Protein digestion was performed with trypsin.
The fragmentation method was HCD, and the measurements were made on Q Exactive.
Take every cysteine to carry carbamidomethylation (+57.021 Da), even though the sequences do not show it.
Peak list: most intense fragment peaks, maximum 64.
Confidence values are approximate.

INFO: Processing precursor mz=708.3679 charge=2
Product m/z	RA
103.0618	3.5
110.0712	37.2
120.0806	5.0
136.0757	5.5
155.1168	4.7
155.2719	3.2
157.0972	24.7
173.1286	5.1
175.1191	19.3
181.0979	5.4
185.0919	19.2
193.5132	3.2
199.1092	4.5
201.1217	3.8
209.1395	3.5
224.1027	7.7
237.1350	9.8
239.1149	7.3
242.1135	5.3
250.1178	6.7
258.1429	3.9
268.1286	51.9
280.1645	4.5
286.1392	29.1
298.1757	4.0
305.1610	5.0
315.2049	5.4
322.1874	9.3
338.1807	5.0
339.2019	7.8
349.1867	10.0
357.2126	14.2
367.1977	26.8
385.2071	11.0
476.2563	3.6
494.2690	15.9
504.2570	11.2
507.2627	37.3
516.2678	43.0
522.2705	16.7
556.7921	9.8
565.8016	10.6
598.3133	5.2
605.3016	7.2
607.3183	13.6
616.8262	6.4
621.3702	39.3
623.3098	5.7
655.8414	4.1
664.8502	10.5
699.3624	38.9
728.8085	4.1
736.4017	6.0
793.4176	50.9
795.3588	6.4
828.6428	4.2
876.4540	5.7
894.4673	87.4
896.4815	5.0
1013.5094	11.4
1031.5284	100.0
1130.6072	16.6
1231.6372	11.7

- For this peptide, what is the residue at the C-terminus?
  Arginine, symbol R.

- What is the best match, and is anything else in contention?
  SPTVHTGDSVIFR
Match probability: 99%
Alternative assignments: -

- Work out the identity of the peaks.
  110.0712 -> Imm-H, 120.0806 -> Imm-F, 157.0972 -> a2, 173.1286 -> internal TV-CO, 175.1191 -> y1, 181.0979 -> internal PT-H2O, 185.0919 -> b2, 199.1092 -> internal PT, 201.1217 -> internal TV, 209.1395 -> internal VH-CO, 237.1350 -> internal VH, 239.1149 -> internal HT, 258.1429 -> a3, 268.1286 -> b3-H2O, 280.1645 -> internal PTV-H2O, 286.1392 -> b3, 298.1757 -> internal PTV, 305.1610 -> y2-NH3, 322.1874 -> y2, 338.1807 -> internal TVH, 357.2126 -> a4, 367.1977 -> b4-H2O, 385.2071 -> b4, 494.2690 -> a5, 504.2570 -> b5-H2O, 507.2627 -> y9-H2O++, 516.2678 -> y9++, 522.2705 -> b5, 556.7921 -> y10-H2O++, 565.8016 -> y10++, 605.3016 -> b6-H2O, 607.3183 -> y11-H2O++, 621.3702 -> y5, 623.3098 -> b6, 655.8414 -> y12-H2O++, 664.8502 -> y12++, 699.3624 -> parent-H2O++, 736.4017 -> y6, 793.4176 -> y7, 795.3588 -> b8, 876.4540 -> y8-H2O, 894.4673 -> y8, 1013.5094 -> y9-H2O, 1031.5284 -> y9, 1130.6072 -> y10, 1231.6372 -> y11

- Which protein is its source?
  (thale cress) hypothetical protein (At1g21090, A0A7G2DWB4, Arabidopsis thaliana), residues 42 to 54; number of other genes with the same peptide: 2.

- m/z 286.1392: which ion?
  Ion b3 is the peak at m/z 286.1392: the first 3 residues (SPT), charge 1+.

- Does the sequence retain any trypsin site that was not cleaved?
  None.

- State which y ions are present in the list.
  y1, y2, y5, y6, y7, y8, y9, y10, y11 and y12.